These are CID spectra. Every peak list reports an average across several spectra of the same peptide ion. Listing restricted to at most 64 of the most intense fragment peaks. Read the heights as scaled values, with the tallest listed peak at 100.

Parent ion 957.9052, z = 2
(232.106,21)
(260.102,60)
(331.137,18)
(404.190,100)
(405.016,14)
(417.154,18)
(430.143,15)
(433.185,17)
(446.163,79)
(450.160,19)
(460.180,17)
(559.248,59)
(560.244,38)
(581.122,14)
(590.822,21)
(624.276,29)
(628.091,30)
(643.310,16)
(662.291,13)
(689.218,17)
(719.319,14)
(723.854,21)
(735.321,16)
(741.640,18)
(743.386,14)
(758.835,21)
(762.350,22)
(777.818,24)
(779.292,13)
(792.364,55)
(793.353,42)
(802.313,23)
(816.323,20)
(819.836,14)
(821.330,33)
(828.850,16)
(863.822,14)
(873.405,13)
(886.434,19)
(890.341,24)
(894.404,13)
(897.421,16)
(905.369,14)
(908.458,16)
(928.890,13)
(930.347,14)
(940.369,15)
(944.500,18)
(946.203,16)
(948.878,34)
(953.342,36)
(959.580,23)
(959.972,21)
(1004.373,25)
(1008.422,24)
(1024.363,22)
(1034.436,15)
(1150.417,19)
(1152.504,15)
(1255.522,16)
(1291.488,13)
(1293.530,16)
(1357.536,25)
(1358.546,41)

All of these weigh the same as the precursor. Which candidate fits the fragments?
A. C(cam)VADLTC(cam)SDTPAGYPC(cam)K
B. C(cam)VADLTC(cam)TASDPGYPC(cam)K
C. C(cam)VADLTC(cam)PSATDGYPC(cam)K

A, which is C(cam)VADLTC(cam)SDTPAGYPC(cam)K. b and y ions that find a matching peak: 11 for A, 9 for B and 9 for C.

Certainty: high
Peak annotations: 232.106 [a(2)], 260.102 [b(2)], 331.137 [b(3)], 404.190 [y(3)], 446.163 [b(4)], 559.248 [b(5)], 560.244 [b(5) 13C], 624.276 [y(5)], 735.321 [y(13)²⁺], 792.364 [y(7)], 802.313 [b(7)-H2O], 819.836 [y(15)-NH3²⁺], 948.878 [p-H2O²⁺], 1004.373 [b(9)-H2O], 1008.422 [y(9)], 1255.522 [y(11)], 1291.488 [b(12)]